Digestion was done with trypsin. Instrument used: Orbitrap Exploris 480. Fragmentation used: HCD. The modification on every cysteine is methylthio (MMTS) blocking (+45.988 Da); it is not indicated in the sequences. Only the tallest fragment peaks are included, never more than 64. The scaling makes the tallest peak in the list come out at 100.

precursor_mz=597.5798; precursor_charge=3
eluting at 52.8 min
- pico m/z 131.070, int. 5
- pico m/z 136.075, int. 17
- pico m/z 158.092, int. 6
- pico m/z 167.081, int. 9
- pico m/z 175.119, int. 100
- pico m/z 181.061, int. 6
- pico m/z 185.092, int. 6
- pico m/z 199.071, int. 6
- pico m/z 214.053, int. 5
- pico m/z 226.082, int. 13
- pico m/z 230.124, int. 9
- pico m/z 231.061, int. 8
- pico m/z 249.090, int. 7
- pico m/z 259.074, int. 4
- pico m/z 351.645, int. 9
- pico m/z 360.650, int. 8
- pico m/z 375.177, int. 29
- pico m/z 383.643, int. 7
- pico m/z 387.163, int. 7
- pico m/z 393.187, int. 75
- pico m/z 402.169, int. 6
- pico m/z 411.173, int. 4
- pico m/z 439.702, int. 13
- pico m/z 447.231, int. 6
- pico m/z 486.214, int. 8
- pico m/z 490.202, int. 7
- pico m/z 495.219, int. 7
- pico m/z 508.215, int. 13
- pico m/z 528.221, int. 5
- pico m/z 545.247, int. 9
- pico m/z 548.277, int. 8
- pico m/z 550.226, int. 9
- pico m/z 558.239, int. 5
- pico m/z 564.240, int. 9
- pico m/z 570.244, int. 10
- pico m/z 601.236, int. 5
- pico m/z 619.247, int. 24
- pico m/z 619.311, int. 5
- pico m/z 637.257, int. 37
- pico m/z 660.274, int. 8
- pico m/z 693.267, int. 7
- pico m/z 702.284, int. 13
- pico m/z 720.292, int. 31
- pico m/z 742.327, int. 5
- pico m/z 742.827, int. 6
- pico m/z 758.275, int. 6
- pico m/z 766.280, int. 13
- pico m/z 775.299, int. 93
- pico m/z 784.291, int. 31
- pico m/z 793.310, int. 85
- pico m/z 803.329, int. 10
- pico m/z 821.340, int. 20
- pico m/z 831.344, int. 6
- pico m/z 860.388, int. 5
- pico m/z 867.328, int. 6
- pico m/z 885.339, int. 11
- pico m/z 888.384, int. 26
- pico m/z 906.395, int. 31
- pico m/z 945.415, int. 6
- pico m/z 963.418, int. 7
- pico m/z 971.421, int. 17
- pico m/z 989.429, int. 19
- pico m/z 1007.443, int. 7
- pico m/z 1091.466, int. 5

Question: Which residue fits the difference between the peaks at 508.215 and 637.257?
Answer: Subtraction gives 129.042, which matches the residue mass of glutamate (E) (129.043).

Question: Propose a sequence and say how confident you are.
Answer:
#1 ENYRDDLTM[Oxidation]EDW[Dioxidation]R (0.90)

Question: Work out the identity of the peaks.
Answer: 175.12 -> y1, 775.30 -> b6-H2O, 793.31 -> b6, 393.19 -> y2, 637.26 -> y4, 906.40 -> b7, 784.29 -> y5, 720.29 -> y5-CH4SO, 375.18 -> y2-H2O, 888.38 -> b7-H2O, 619.25 -> y4-H2O, 821.34 -> y6-CH4SO, 989.43 -> b8-H2O, 136.08 -> immonium Y, 766.28 -> y5-H2O, 226.08 -> b2-H2O, 508.22 -> y3, 885.34 -> y6, 550.23 -> int(YRDD), 545.25 -> b4-H2O, 660.27 -> b5-H2O, 231.06 -> int(DD), 490.20 -> y3-H2O, 249.09 -> int(TM[Oxidation]), 495.22 -> b8-H2O++, 1007.44 -> b8, 387.16 -> int(RDD), 383.64 -> y5-H2O++, 867.33 -> y6-H2O, 158.09 -> y1-NH3, 831.34 -> y12++